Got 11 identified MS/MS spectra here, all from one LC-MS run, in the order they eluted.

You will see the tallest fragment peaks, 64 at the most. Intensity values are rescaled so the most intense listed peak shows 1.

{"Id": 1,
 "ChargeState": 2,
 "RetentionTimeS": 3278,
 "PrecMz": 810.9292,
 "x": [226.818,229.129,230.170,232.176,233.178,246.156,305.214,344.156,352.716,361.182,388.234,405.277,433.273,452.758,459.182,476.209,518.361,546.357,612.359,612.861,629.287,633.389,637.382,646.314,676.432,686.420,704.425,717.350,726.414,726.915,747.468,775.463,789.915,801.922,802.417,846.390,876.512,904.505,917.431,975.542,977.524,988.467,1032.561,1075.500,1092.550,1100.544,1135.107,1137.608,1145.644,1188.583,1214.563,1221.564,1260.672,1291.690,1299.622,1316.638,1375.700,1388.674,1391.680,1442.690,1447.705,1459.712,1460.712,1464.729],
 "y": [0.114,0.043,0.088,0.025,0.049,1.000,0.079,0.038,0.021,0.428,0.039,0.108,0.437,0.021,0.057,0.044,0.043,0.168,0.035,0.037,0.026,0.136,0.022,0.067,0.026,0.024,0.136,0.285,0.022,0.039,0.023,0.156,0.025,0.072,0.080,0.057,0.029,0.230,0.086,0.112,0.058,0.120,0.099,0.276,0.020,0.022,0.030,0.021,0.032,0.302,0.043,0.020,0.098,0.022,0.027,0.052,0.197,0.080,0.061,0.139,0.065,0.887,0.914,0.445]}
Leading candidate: (+304.21)-QLSAAEAGLDDAR 99%
Formula: C61[13C]7H114N18[15N]2O25
Calculated monoisotopic mass: 1619.8440 Da
Neutral mass: 1619.844 Da
Annotated peaks: y2-NH3 229.129, y2 246.156, cleaved tag 305.214, y3-NH3 344.156, y3 361.182, a1 405.277, b1 433.273, y4-NH3 459.182, y4 476.209, a2 518.361, b2 546.357, y6-NH3 629.287, b3 633.389, y6 646.314, a4 676.432, b4-H2O 686.420, b4 704.425, y7 717.350, a5 747.468, b5 775.463, precursor-H2O(2+) 801.922, precursor-NH3(2+) 802.417, y8 846.390, a6 876.512, b6 904.505, y9 917.431, b7 975.542, y10 988.467, b8 1032.561, y11 1075.500, b9 1145.644, y12 1188.583, b10 1260.672, b11 1375.700

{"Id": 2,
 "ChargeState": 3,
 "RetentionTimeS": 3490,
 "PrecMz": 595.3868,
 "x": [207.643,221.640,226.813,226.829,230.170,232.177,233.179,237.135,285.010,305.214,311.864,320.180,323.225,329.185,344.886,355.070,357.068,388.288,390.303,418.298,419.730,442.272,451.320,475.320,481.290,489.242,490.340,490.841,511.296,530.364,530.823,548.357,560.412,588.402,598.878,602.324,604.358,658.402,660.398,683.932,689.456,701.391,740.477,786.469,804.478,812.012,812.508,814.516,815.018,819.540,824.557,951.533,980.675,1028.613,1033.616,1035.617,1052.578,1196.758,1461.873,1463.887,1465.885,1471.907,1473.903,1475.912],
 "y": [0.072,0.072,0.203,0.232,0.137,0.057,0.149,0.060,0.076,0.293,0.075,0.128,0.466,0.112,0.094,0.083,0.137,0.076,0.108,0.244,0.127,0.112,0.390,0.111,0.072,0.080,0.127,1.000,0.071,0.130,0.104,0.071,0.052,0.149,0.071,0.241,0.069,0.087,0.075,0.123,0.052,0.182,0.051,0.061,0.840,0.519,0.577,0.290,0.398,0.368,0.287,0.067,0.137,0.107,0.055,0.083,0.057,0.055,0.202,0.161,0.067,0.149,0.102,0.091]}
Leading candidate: (+304.21)-LGITDPK(+304.21)K(+304.21) 99%
Formula: C63[13C]21H145N13[15N]6O21
Calculated monoisotopic mass: 1783.1389 Da
Neutral mass: 1783.139 Da
Annotated peaks: cleaved tag 305.214, a1 390.303, b1 418.298, y1 451.320, b2 475.320, y3(2+) 490.841, y4(2+) 548.357, a3 560.412, b3 588.402, y5(2+) 598.878, y7(2+) 683.932, b4 689.456, b5-H2O 786.469, b5 804.478, y3 980.675, y5 1196.758

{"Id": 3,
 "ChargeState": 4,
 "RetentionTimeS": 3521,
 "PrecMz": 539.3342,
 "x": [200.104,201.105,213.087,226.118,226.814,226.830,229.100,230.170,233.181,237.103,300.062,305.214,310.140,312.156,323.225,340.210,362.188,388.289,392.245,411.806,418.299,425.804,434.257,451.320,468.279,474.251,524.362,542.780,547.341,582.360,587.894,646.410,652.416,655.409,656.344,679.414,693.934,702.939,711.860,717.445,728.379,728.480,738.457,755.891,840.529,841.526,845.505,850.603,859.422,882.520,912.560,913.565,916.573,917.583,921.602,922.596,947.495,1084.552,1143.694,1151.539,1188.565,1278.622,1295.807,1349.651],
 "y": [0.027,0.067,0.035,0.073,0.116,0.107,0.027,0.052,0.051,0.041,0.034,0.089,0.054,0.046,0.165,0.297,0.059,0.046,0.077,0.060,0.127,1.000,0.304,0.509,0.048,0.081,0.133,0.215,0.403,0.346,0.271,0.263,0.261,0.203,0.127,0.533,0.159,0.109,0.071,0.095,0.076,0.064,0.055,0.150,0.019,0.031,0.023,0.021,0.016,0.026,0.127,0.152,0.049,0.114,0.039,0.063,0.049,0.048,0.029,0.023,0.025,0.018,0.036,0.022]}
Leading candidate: (+304.21)-IK(+304.21)PQVETAPMK(+304.21) 99%
Formula: C79[13C]21H171N17[15N]6O25S
Calculated monoisotopic mass: 2153.3064 Da
Neutral mass: 2153.308 Da
Annotated peaks: internal-PM-CO 201.105, internal-PQ 226.118, internal-PM 229.100, cleaved tag 305.214, y3(2+) 340.210, b1 418.299, b2(2+) 425.804, y1 451.320, y2 582.360, b5(2+) 587.894, b6(2+) 652.416, y3 679.414, b7-H2O(2+) 693.934, b7(2+) 702.939, b8(2+) 738.457, b2 850.603

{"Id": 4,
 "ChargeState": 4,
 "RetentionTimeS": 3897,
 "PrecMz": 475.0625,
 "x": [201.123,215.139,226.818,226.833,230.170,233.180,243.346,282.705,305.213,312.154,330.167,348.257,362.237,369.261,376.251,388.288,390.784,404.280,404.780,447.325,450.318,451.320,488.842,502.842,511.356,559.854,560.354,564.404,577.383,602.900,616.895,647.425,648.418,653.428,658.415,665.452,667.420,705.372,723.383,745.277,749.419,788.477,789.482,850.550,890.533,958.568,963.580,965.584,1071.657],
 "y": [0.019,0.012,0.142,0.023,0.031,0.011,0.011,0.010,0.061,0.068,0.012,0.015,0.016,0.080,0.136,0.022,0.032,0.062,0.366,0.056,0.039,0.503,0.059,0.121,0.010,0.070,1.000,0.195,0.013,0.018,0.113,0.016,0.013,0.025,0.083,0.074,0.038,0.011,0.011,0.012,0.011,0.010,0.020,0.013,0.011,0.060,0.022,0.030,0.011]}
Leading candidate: (+304.21)-K(+304.21)APVDITIK(+304.21) 99%
Formula: C69[13C]21H156N14[15N]6O22
Calculated monoisotopic mass: 1896.2230 Da
Neutral mass: 1896.221 Da
Annotated peaks: internal-IT 215.139, y2(2+) 282.705, cleaved tag 305.213, internal-PVD 312.154, internal-DIT 330.167, b1(2+) 369.261, b2(2+) 404.780, y1 451.320, b4(2+) 502.842, b5(2+) 560.354, y2 564.404, b6(2+) 616.895, b7-H2O(2+) 658.415, y3 665.452, b7(2+) 667.420

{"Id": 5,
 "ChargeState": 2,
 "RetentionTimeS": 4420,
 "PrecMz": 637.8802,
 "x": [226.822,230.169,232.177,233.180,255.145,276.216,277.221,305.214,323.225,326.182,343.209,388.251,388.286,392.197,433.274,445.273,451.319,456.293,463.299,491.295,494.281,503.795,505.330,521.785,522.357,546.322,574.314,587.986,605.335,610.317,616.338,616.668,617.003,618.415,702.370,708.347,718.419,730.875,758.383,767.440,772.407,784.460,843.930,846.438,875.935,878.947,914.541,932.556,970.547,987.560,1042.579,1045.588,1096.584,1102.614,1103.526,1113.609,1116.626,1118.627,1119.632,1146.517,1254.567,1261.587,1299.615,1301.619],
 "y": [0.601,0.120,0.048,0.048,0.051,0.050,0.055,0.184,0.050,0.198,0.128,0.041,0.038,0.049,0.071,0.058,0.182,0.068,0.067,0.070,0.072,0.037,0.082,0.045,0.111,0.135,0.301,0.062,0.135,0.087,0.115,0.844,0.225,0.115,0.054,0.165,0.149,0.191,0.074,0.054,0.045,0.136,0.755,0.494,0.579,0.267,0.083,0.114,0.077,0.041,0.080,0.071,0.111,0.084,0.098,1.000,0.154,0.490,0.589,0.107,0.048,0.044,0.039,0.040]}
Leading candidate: (+304.21)-WNLTLPAR 90%
Formula: C53[13C]7H96N14[15N]2O14
Calculated monoisotopic mass: 1273.7467 Da
Neutral mass: 1273.746 Da
Annotated peaks: cleaved tag 305.214, y3-NH3 326.182, y3 343.209, y4 456.293, a1 463.299, b1 491.295, b2 605.335, b3 718.419, y7-NH3 767.440, y7 784.460, b5-H2O 914.541, b5 932.556

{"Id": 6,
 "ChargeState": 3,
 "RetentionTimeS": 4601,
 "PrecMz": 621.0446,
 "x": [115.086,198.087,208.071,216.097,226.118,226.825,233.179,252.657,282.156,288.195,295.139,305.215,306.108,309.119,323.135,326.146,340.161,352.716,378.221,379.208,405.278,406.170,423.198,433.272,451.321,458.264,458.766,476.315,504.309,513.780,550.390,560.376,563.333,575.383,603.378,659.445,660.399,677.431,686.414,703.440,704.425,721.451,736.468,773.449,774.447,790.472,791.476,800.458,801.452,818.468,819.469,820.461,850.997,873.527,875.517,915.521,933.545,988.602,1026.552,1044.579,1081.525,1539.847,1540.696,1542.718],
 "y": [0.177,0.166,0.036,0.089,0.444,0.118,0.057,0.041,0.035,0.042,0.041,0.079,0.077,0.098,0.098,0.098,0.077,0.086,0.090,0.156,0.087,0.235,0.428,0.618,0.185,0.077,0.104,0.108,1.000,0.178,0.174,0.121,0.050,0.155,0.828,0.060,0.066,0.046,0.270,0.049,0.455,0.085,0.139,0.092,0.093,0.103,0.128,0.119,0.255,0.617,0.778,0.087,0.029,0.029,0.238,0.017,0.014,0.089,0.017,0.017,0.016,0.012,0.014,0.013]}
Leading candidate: (+304.21)-AAIVTDIHWVK(+304.21) 90%
Formula: C75[13C]14H143N17[15N]4O21
Calculated monoisotopic mass: 1860.1118 Da
Neutral mass: 1860.112 Da
Annotated peaks: cleaved tag 305.215, y1 451.321, y2 550.390, b3 560.376, b8(2+) 563.333, b4 659.445, y3 736.468, y4 873.527, b6 875.517, b7 988.602

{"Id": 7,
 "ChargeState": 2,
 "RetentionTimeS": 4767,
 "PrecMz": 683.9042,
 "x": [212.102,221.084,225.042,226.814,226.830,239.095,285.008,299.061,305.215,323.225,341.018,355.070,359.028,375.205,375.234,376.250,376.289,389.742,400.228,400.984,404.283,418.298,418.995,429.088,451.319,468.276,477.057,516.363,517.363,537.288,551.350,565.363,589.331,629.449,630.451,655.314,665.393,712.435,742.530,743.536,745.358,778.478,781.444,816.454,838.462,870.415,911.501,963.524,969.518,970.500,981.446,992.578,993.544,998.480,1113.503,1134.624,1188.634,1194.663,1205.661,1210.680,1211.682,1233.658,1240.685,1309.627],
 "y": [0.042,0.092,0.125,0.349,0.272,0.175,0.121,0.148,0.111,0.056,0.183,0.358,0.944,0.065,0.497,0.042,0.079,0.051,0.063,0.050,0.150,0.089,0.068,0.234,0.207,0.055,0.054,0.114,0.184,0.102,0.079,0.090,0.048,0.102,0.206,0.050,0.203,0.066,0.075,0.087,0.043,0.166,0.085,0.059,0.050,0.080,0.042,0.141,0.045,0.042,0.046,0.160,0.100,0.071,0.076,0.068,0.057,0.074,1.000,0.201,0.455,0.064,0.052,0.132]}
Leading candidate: (+304.21)-VFNIVDTVR 98%
Formula: C56[13C]7H104N14[15N]2O17
Calculated monoisotopic mass: 1365.7941 Da
Neutral mass: 1365.794 Da
Annotated peaks: cleaved tag 305.215, y3 375.234, a1 376.289, b1 404.283, b2 551.350, y5 589.331, b3 665.393, b4 778.478, y7 816.454, y8 963.524, b6 992.578
Likely also present: (+304.21)-LVILPVDQGFEHGPAR/3 at m/z 684.72, with y4 400.228, b2 517.363, y5 537.288, b3 630.451, b4 743.536, y8 870.415, y9 998.480, y10 1113.503, y12 1309.627

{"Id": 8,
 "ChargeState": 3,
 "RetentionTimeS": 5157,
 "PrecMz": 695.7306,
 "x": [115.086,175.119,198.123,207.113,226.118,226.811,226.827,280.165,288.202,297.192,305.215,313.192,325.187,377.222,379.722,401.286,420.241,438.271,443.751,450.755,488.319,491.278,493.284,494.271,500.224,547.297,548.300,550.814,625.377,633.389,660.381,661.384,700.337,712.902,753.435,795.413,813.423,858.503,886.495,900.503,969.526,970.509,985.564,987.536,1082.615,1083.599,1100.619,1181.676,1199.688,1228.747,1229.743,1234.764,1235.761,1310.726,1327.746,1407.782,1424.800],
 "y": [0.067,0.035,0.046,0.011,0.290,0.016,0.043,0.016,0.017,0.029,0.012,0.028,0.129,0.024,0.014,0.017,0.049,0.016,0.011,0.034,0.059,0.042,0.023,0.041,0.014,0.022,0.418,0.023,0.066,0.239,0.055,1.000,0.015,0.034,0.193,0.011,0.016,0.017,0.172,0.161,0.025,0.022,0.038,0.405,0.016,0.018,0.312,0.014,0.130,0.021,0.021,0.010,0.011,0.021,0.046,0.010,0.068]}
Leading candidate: (+304.21)-DAGIPQVLSFGAHSLLR 99%
Formula: C88[13C]7H154N24[15N]2O26
Calculated monoisotopic mass: 2084.1703 Da
Neutral mass: 2084.170 Da
Annotated peaks: y1 175.119, internal-PQ-CO 198.123, internal-PQ 226.118, y2 288.202, cleaved tag 305.215, y5(2+) 313.192, internal-PQV 325.187, y7(2+) 377.222, y3 401.286, b1 420.241, internal-IPQV 438.271, y8(2+) 450.755, y4 488.319, b2 491.278, y9(2+) 494.271, b3 548.300, y10(2+) 550.814, y5 625.377, a4 633.389, b4 661.384, y13(2+) 712.902, y7 753.435, a6 858.503, b6 886.495, y8 900.503, y9-H2O 969.526, y9-NH3 970.509, b7 985.564, y9 987.536, y10-H2O 1082.615, y10-NH3 1083.599, y10 1100.619, y11-H2O 1181.676, y11 1199.688, y12-NH3 1310.726, y12 1327.746, y13-NH3 1407.782, y13 1424.800

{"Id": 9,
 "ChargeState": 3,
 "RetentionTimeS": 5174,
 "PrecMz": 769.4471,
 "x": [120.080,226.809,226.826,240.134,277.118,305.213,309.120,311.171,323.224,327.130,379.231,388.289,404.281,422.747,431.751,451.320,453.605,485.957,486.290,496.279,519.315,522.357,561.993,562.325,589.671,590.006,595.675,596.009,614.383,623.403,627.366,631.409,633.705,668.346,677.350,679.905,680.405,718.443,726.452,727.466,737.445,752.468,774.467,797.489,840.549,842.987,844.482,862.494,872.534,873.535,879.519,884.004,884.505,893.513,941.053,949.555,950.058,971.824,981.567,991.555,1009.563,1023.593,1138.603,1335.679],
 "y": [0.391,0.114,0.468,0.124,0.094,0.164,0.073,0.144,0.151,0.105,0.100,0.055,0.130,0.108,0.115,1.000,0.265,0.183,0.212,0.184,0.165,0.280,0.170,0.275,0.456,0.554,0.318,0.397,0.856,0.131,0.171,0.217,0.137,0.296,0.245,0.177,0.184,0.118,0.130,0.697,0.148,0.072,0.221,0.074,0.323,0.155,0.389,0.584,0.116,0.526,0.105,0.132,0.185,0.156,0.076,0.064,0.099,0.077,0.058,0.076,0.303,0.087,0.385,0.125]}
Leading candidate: (+304.21)-VLNSGSFEQSLILYK(+304.21) 99%
Formula: C94[13C]14H174N20[15N]4O30
Calculated monoisotopic mass: 2305.3179 Da
Neutral mass: 2305.319 Da
Annotated peaks: immonium F 120.080, cleaved tag 305.213, b1 404.281, y1 451.320, y2 614.383, b3 631.409, b4 718.443, y3 727.466, y4 840.549, b6-H2O 844.482, b6 862.494, a7 981.567, b7-H2O 991.555, b7 1009.563, b8 1138.603, b10-H2O 1335.679

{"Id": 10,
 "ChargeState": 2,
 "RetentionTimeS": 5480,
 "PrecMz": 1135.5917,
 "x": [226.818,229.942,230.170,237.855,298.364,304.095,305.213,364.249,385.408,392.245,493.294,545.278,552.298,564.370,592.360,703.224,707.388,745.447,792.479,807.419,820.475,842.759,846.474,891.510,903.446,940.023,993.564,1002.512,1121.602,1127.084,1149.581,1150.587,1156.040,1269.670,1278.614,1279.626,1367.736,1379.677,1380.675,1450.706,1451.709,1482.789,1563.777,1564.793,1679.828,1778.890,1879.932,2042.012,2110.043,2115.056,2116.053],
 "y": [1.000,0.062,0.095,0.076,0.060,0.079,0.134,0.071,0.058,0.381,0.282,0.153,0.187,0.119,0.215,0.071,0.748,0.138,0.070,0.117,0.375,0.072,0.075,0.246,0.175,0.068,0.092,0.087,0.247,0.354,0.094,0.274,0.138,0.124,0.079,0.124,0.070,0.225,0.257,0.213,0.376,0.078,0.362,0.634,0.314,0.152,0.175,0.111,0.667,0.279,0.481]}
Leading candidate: (+304.21)-STVDLATEFVNMIQNQR 99%
Formula: C91[13C]7H161N25[15N]2O32S
Calculated monoisotopic mass: 2269.1697 Da
Neutral mass: 2269.169 Da
Annotated peaks: cleaved tag 305.213, a1 364.249, b1 392.245, b2 493.294, y4 545.278, a3 564.370, b3 592.360, b4 707.388, a5 792.479, b5 820.475, b6 891.510, y7 903.446, y8 1002.512, b8 1121.602, precursor-NH3(2+) 1127.084, y9 1149.581, y10 1278.614, y10 isotope 1279.626, b10 1367.736, y11 1379.677, y11 isotope 1380.675, y12 1450.706, y13 1563.777, y13 isotope 1564.793

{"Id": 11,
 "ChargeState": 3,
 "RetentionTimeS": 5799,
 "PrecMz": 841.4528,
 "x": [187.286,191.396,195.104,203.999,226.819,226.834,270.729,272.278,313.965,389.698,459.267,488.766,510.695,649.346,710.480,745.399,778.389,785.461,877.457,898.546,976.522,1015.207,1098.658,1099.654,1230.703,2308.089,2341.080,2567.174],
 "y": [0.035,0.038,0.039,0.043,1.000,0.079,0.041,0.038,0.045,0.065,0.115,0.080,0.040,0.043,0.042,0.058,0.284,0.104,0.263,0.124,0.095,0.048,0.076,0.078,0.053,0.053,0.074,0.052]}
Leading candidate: (+304.21)-TENEVVETSMSLLNLVVANR 90%
Formula: C101[13C]7H185N27[15N]2O37S
Calculated monoisotopic mass: 2521.3382 Da
Neutral mass: 2521.337 Da
Annotated peaks: y4 459.267, b3 649.346, b4 778.389, y7 785.461, b5 877.457, y8 898.546, b6 976.522, y10 1098.658, y10 isotope 1099.654

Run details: Organism(s): Bdellovibrio bacteriovorus HD100. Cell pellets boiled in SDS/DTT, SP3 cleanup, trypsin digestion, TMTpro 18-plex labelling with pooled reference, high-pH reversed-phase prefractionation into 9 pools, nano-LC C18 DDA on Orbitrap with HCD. Sample details: strain: HD100 and K-12 MG1655; material: cell pellet; genotype: wild type; medium: Ca/HEPES buffer. The protease here was trypsin. For these measurements the instrument was Orbitrap Fusion Lumos.